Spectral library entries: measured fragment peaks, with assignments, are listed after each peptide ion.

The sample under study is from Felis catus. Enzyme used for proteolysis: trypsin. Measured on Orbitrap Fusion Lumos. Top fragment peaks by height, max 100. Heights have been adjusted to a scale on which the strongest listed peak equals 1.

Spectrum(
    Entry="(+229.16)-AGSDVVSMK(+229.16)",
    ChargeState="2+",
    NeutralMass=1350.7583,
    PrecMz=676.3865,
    msms=[(1194.632, 1.00), (644.385, 0.94), (230.169, 0.88, "intact tag"), (560.286, 0.66, "b4"), (1197.640, 0.46), (1196.644, 0.43), (376.275, 0.43, "y1"), (792.480, 0.41, "y5"), (594.346, 0.37, "y3"), (659.353, 0.36, "b5"), (758.421, 0.34, "b6"), (549.301, 0.28), (1193.637, 0.26), (693.414, 0.22, "y4"), (301.206, 0.22, "b1"), (929.572, 0.21), (667.379, 0.20, "parent-H2O^2"), (1051.557, 0.19, "y8"), (273.211, 0.18, "a1"), (447.311, 0.16), (1122.594, 0.16), (845.456, 0.15, "b7"), (507.314, 0.14, "y2"), (315.258, 0.14), (178.238, 0.12), (1176.617, 0.12), (945.516, 0.11), (175.118, 0.10), (980.501, 0.09), (841.458, 0.09), (935.021, 0.09), (1129.645, 0.08), (358.228, 0.08, "b2"), (1179.621, 0.08), (976.491, 0.08, "b8"), (188.159, 0.08), (907.510, 0.07, "y6"), (827.441, 0.07, "b7-H2O"), (110.071, 0.07), (343.253, 0.07), (372.243, 0.07), (934.521, 0.07), (958.480, 0.07, "b8-H2O"), (616.351, 0.06), (445.259, 0.06, "b3"), (730.425, 0.06, "a6"), (355.199, 0.06), (994.505, 0.06), (612.391, 0.06), (404.716, 0.06), (763.911, 0.06), (588.280, 0.06), (500.794, 0.06), (175.156, 0.05), (414.290, 0.05), (173.149, 0.05), (229.166, 0.05), (461.641, 0.04), (689.518, 0.04), (1092.431, 0.04), (545.352, 0.04), (631.362, 0.04, "a5"), (233.127, 0.04), (367.229, 0.04), (439.731, 0.04), (187.461, 0.04), (635.970, 0.04), (136.075, 0.04), (253.158, 0.04), (243.978, 0.04), (186.896, 0.04), (258.697, 0.03), (249.217, 0.03), (180.461, 0.03), (157.901, 0.03), (158.852, 0.03), (175.538, 0.03), (134.214, 0.03), (164.761, 0.03), (131.597, 0.03), (117.643, 0.03), (115.498, 0.02)]
)
Confidence: very high, 99%

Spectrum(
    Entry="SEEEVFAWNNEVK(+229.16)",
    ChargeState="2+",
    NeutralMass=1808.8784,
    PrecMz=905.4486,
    msms=[(376.274, 1.00, "y1"), (1019.551, 0.69), (230.169, 0.65, "intact tag"), (475.342, 0.55, "y2"), (1090.587, 0.51, "y7+i"), (1237.656, 0.49), (1018.549, 0.48, "y6"), (873.983, 0.47), (832.470, 0.45, "y5"), (833.471, 0.45, "y5+i"), (259.091, 0.45, "int EE"), (1089.579, 0.42, "y7"), (217.081, 0.40, "b2"), (718.427, 0.38, "y4"), (475.166, 0.36, "b4"), (346.124, 0.34, "b3"), (604.383, 0.25, "y3"), (1236.654, 0.22, "y8"), (189.086, 0.21, "a2"), (897.445, 0.17), (178.241, 0.15), (120.080, 0.15, "imm(F)"), (1219.624, 0.13, "y8-NH3"), (358.159, 0.13, "int EEV"), (204.087, 0.13), (138.054, 0.13), (844.453, 0.12), (241.082, 0.12, "int EE-H2O"), (1241.579, 0.12), (340.151, 0.11, "int EEV-H2O"), (775.887, 0.11), (964.596, 0.11), (816.443, 0.11), (577.216, 0.11), (546.238, 0.11), (1538.267, 0.10), (631.338, 0.10), (564.273, 0.10), (309.051, 0.10), (896.961, 0.10), (353.612, 0.10), (265.023, 0.10), (446.270, 0.10), (248.181, 0.10), (312.539, 0.09), (184.364, 0.09), (225.614, 0.09), (159.091, 0.09, "imm(W)"), (313.243, 0.09), (175.118, 0.08), (199.070, 0.08, "b2-H2O"), (139.214, 0.08), (141.048, 0.07), (155.362, 0.07), (149.822, 0.07), (109.984, 0.07), (110.071, 0.07), (110.617, 0.06), (108.691, 0.06), (104.916, 0.05), (103.917, 0.05)]
)
Confidence: very high, 99%

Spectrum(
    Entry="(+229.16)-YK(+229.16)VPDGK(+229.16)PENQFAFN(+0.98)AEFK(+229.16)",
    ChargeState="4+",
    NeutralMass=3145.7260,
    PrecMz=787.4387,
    msms=[(230.169, 1.00, "intact tag"), (648.710, 0.92, "b11^3"), (723.422, 0.85, "y4"), (838.449, 0.79, "y5"), (376.275, 0.78, "y1"), (697.731, 0.75, "b12^3"), (531.322, 0.73, "b5^2"), (523.343, 0.66, "y2"), (721.410, 0.61, "b13^3"), (688.401, 0.60), (652.385, 0.56, "y3"), (425.283, 0.53, "b3^2"), (808.775, 0.50, "b15^3"), (985.516, 0.49, "y6"), (120.080, 0.46, "imm(F)"), (639.377, 0.45), (674.372, 0.42), (755.436, 0.38), (110.071, 0.35), (865.451, 0.35), (1046.092, 0.34, "b12^2"), (1081.611, 0.32, "b13^2"), (783.182, 0.30, "parent-NH3^4"), (1002.510, 0.29), (716.396, 0.28), (769.447, 0.28), (972.559, 0.28, "b11^2"), (721.935, 0.27), (411.287, 0.26), (770.432, 0.26, "b14^3"), (606.023, 0.25, "b10^3"), (1061.639, 0.25, "b5"), (1056.554, 0.22, "y7"), (738.459, 0.20, "b7^2"), (908.525, 0.19, "b10^2"), (832.454, 0.19, "b16^3"), (685.819, 0.19), (375.749, 0.18, "b2^2"), (673.373, 0.18), (973.528, 0.18), (759.458, 0.18), (997.204, 0.17), (544.364, 0.17), (823.408, 0.17), (975.462, 0.17), (848.916, 0.16), (735.346, 0.16), (778.413, 0.15), (712.079, 0.15), (782.070, 0.15), (248.181, 0.14), (1149.588, 0.13, "y16^2"), (1212.675, 0.13), (136.075, 0.13, "imm(Y)"), (530.820, 0.13), (782.932, 0.12, "parent-H2O^4"), (415.286, 0.12, "int GK(+229.16)"), (1043.560, 0.12, "y14^2"), (859.403, 0.12), (501.758, 0.12), (576.126, 0.12), (958.559, 0.12), (611.695, 0.11), (1416.762, 0.11), (849.559, 0.11, "b3"), (573.328, 0.11), (175.118, 0.11), (101.071, 0.11, "imm(Q)"), (343.254, 0.11), (1101.598, 0.11), (803.426, 0.11), (627.360, 0.11), (1859.815, 0.10), (495.330, 0.10), (1497.532, 0.10), (721.084, 0.10), (536.979, 0.10), (429.306, 0.10), (569.965, 0.10), (656.362, 0.10), (340.039, 0.09), (730.939, 0.09), (136.224, 0.08), (166.502, 0.08), (187.097, 0.08), (134.313, 0.06), (110.370, 0.06), (102.908, 0.05)]
)
Confidence: very high, 99%